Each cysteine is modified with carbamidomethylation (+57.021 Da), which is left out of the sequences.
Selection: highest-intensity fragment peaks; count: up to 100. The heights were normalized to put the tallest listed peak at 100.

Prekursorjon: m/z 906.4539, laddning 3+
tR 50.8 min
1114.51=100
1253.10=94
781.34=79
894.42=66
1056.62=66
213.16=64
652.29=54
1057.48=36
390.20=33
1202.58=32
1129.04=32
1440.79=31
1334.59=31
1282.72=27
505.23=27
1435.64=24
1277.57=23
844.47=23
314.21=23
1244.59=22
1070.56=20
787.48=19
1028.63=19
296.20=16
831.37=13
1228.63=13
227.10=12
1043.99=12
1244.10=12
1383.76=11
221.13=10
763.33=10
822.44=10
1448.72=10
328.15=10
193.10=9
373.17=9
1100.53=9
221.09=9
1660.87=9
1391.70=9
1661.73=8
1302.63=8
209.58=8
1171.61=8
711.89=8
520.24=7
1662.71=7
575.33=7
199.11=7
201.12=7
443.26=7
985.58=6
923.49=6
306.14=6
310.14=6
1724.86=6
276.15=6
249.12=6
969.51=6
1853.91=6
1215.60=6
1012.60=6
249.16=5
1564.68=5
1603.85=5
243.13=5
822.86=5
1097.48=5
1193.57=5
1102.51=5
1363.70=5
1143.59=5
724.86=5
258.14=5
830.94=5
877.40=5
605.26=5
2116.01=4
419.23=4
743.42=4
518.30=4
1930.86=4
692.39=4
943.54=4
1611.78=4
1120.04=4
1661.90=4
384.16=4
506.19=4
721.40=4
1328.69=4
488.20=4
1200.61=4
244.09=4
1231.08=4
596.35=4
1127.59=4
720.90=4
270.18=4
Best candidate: IVTFGIRPTAPETGYGYIEFDNEK (firm, 99%)
Mods: none | Formula: C125H185N29O39 | Monoisotopic mass: 2716.3384 Da | Intensity explained: 85% | Backbone bonds with an ion: 21 of 23 | From protein: mannose-1-phosphate guanylyltransferase (manC2, Q0K7P0) | Taxon: Cupriavidus necator
Identified fragments:
193.10  internal-GY-CO
199.11  internal-PT
201.12  internal-VT
213.16  b2+
221.09  internal-GY
221.13  internal-TF-CO
227.10  internal-PE
243.13  internal-IE
244.09  internal-NE
249.12  internal-TF
258.14  y2-H2O+
276.15  y2+
296.20  b3-H2O+
306.14  internal-TFG
310.14  internal-PET-H2O
314.21  b3+
328.15  internal-PET
373.17  y3-NH3+
384.16  internal-YGY
390.20  y3+
419.23  internal-TFGI
443.26  b4-H2O+
488.20  y4-NH3+
505.23  y4+
506.19  internal-EFDN
518.30  b5+
520.24  y8-H2O++
605.26  internal-PETGYG
652.29  y5+
692.39  b13++
711.89  b14-H2O++
720.90  b14++
721.40  b14++ isotope
763.33  y6-H2O+
781.34  y6+
787.48  b7+
822.86  y14-NH3++
830.94  b16++
831.37  y14++
877.40  y7-NH3+
894.42  y7+
985.58  b9+
1028.63  a10+
1043.99  y18++
1056.62  b10+
1057.48  y8+
1097.48  y9-NH3+
1100.53  y19++
1114.51  y9+
1120.04  y20-H2O++
1129.04  y20++
1193.57  y21-H2O++
1202.58  y21++
1244.10  y22-H2O++
1244.59  y22-NH3++
1253.10  y22++
1277.57  y10+
1282.72  b12+
1302.63  y23++
1334.59  y11+
1383.76  b13+
1435.64  y12+
1440.79  b14+
1564.68  y13+
1603.85  b15+
1660.87  b16+
1661.73  y14+
1930.86  y17+

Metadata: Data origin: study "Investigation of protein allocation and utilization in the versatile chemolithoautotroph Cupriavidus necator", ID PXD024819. Organism of origin: Cupriavidus necator H16. Experimental condition: strain: H16 (DSM 428); genome: GCA_000009285.2; material: whole cells; setting: chemostat steady state; medium: minimal medium, ammonium limitation (fructose carbon source); dilution rate: 0.25 per hour. Digested with trypsin. The spectra come from Q Exactive HF, and fragmentation was by HCD.